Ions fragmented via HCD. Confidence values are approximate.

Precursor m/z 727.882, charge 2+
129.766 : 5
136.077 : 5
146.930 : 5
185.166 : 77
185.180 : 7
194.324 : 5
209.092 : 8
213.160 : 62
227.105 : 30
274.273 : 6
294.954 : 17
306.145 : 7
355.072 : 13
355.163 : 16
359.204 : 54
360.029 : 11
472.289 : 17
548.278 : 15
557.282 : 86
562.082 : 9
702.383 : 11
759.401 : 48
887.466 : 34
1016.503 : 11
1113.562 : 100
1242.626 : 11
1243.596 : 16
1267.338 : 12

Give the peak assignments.
185.166 (a2), 209.092 (int EP-H2O), 213.160 (b2), 227.105 (int EP), 355.163 (int PEQ), 359.204 (y3), 472.289 (y4), 548.278 (y10-H2O++), 557.282 (y10++), 702.383 (y6), 759.401 (y7), 887.466 (y8), 1016.503 (y9), 1113.562 (y10)

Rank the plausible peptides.
VIEPEQGTELPSR
Reliability: confident, 99%
Other possibilities: none close

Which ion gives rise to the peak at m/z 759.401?
Assignment for m/z 759.401: y7, i.e. the last 7 residues (GTELPSR), charge 1+.

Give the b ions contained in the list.
b2.